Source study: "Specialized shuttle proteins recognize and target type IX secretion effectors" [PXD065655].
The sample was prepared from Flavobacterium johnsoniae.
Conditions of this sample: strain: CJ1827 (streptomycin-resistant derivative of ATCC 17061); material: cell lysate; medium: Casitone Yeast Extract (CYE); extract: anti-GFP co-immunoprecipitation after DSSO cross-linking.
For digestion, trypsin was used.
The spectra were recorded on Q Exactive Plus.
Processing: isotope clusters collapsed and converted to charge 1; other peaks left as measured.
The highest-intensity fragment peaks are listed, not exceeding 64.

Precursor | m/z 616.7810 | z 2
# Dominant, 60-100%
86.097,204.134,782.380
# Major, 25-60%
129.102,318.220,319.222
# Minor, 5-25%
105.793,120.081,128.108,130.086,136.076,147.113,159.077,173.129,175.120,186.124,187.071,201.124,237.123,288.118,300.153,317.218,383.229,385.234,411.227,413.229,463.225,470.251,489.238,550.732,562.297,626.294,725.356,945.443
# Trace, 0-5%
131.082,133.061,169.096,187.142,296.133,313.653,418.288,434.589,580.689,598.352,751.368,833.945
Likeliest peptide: TDAYGYVSSNR
Confidence: 65%
Other possibilities: ADTYGYVSSNR (prob. 25%)
Different peptides fit this precursor.
Observed mass: 1231.547 Da
Identified fragments, taking the likeliest candidate:
  136.08 Y immonium
  175.12 y1
  288.12 b3
  463.23 y4
  562.30 y5
  725.36 y6
  782.38 y7
  945.44 y8